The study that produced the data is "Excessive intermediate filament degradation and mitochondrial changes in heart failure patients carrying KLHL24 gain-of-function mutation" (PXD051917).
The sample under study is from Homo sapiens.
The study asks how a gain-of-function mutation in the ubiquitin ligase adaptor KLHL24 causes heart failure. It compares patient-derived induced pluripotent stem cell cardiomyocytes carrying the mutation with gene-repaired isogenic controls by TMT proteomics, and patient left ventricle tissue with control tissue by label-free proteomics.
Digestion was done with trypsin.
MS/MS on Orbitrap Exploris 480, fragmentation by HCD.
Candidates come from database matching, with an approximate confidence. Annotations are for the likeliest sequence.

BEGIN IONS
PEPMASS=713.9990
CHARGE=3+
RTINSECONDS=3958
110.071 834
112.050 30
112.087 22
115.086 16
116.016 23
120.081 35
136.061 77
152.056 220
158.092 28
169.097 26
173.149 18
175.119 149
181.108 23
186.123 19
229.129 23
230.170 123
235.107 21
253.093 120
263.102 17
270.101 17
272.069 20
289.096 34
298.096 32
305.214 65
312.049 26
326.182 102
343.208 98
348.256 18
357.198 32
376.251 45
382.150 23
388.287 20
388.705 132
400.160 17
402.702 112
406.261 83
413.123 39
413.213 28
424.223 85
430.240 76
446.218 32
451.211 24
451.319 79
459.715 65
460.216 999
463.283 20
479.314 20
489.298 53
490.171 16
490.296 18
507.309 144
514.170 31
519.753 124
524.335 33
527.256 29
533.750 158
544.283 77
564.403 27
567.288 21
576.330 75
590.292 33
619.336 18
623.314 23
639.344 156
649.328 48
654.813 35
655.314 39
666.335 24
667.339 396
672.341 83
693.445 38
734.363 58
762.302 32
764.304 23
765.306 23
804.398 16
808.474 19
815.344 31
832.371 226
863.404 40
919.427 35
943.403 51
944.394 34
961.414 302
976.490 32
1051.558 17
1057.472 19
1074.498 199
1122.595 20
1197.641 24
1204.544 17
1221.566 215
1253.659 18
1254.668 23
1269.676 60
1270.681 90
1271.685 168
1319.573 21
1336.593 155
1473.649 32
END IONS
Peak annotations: 175.12 is y1, 343.21 is y3, 430.24 is y4, 544.28 is y5, 672.34 is y6, 832.37 is y7, 961.41 is y8, 1074.50 is y9, 1221.57 is y10, 1336.59 is y11, 1473.65 is y12, 406.26 is b1, 507.31 is b2, 667.34 is b3, 804.40 is b4, 402.70 is b4++, 919.43 is b5, 460.22 is b5++, 533.75 is b6++, 590.29 is b7++, 654.81 is b8++, 158.09 is y1-NH3, 229.13 is y2-NH3, 326.18 is y3-NH3, 413.21 is y4-NH3, 527.26 is y5-NH3, 655.31 is y6-NH3, 815.34 is y7-NH3, 943.40 is y8-H2O, 944.39 is y8-NH3, 1057.47 is y9-NH3, 1204.54 is y10-NH3, 1319.57 is y11-NH3, 489.30 is b2-H2O, 649.33 is b3-H2O, 451.21 is b5-H2O++, 479.31 is a2, 639.34 is a3, 169.10 is internal PA, 235.11 is internal DF-CO, 253.09 is internal HD, 263.10 is internal DF, 270.10 is internal C[+57.0215]H-CO, 289.10 is internal C[+57.0215]Q, 298.10 is internal C[+57.0215]H, 400.16 is internal HDF, 413.12 is internal C[+57.0215]HD, 490.17 is internal C[+57.0215]QNS, 514.17 is internal TC[+57.0215]HD, 110.07 is H immonium, 112.09 is R-NH3 immonium, 120.08 is F immonium, 305.21 is tag ion
Peptide: [+304.2071]-TTC[+57.0215]HDFLEC[+57.0215]QNSPAR (almost certain, 99%)
Formula: C82[13C]7H139N25[15N]2O30S2
Calculated monoisotopic mass: 2138.9798 Da
Mass error: -2.2 ppm
Explained intensity: 72%
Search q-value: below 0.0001
From protein: Fibulin-2 (FBLN2, P98095)
Position in protein: 1071-1085
Precursor neutral mass: 2138.975 Da
Likely co-fragmented peptide: [+304.2071]-ANEDELK[+304.2071], charge 2, m/z 713.90; its peaks: 451.32 is y1, 490.30 is b2, 564.40 is y2, 619.34 is b3, 693.45 is y3, 734.36 is b4, 808.47 is y4, 863.40 is b5, 976.49 is b6, 1051.56 is y6